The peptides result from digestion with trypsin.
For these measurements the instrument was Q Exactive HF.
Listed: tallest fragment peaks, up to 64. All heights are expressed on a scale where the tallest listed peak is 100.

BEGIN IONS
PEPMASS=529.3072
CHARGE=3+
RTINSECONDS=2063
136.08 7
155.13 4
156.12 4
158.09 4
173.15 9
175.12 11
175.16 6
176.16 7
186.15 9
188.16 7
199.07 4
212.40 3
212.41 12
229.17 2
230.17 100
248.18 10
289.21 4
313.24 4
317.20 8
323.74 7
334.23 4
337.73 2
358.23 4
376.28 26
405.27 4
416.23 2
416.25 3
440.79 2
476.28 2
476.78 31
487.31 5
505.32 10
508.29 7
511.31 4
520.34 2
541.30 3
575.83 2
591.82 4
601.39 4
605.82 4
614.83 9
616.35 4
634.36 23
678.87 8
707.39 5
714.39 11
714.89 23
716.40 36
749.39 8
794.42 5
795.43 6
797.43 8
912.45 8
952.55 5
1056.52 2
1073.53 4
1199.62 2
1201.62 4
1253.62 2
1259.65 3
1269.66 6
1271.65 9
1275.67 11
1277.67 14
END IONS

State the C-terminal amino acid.
That is lysine (K).

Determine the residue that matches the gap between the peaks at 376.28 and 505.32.
The gap equals 129.04 and corresponds to glutamate (E), which has a residue mass of 129.04.

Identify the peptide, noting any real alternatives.
[TMT6plex]-SK[TMT6plex]YDEEK[TMT6plex] 99%

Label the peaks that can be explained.
- 376.28: y1 +K[TMT6plex]
- 505.32: y2 +E
- 634.36: y3 +E
- 749.39: y4 +D
- 912.45: y5 +Y
- 317.20: b1 +[TMT6plex]-S
- 337.73: b2²⁺ +K[TMT6plex]
- 952.55: b4 +YD
- 476.78: b4²⁺
- 541.30: b5²⁺ +E
- 605.82: b6²⁺ +E
- 487.31: y2-H2O
- 616.35: y3-H2O
- 289.21: a1
- 136.08: Imm-Y
- 230.17: tag ion

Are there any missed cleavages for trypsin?
No cut occurred after K2, so the count is 1.

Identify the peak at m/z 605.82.
What appears at m/z 605.82 is b6²⁺, namely the first 6 residues (SKYDEE), charge 2+.

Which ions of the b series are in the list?
b1, b2, b4, b5 and b6.

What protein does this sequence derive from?
Early endosome antigen 1 (Eea1, Q8BL66), residues 177 to 183.